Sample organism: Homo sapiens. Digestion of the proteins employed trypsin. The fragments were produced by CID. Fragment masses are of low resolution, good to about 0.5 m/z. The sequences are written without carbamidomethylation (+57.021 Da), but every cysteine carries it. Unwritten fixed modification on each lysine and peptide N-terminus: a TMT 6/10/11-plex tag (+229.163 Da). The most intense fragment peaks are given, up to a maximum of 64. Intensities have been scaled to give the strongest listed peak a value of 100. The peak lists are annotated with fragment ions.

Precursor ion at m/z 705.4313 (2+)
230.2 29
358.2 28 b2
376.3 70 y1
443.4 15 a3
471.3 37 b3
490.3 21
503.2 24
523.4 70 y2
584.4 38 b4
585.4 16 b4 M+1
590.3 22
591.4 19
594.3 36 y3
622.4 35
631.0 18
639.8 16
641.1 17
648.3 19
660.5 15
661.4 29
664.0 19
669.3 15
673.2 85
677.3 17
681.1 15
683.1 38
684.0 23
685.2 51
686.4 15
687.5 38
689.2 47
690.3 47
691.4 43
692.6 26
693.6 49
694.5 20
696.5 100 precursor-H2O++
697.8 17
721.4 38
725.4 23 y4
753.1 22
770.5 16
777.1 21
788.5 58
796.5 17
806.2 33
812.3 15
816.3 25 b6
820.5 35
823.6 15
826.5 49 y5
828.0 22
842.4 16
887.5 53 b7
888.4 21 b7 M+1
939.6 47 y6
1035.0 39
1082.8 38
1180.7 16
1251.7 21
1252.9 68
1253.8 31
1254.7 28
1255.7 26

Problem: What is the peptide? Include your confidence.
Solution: {"GAILTMAFK": "very high"}

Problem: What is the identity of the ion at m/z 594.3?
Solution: For m/z 594.3, the assignment is y3: the last 3 residues (AFK), charge 1+.

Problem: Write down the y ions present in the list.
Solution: y1, y2, y3, y4, y5 and y6.